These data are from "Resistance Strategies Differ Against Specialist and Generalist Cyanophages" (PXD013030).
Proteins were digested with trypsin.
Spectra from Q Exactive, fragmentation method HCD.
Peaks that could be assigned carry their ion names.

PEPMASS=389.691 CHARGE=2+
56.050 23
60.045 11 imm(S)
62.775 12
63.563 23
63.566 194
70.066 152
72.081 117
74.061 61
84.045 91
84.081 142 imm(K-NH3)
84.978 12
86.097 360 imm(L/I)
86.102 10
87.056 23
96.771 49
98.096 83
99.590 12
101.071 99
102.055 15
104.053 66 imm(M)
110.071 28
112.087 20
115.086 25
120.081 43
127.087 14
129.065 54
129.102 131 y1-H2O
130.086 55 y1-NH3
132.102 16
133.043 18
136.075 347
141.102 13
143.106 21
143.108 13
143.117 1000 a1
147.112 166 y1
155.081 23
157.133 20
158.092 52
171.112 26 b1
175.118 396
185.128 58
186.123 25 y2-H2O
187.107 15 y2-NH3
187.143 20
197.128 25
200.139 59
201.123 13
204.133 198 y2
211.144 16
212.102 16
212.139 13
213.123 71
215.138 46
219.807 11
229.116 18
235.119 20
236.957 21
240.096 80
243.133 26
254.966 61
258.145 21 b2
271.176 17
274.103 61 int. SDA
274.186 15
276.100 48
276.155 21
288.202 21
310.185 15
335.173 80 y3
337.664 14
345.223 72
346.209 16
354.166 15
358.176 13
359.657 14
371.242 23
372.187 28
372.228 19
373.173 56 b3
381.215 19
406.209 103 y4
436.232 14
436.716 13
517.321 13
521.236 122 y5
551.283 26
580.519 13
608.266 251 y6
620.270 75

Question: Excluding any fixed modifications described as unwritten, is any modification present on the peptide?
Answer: Yes, it bears carbamidomethylation on the N-terminus.

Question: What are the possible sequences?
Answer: [Carbamidomethyl]-LSDAMGK
Confidence: 0.90
Other candidates: none in contention

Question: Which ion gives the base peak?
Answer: It is a1 at m/z 143.117: the first residue (L), charge 1+, minus CO.

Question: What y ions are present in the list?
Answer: y1, y2, y3, y4, y5 and y6.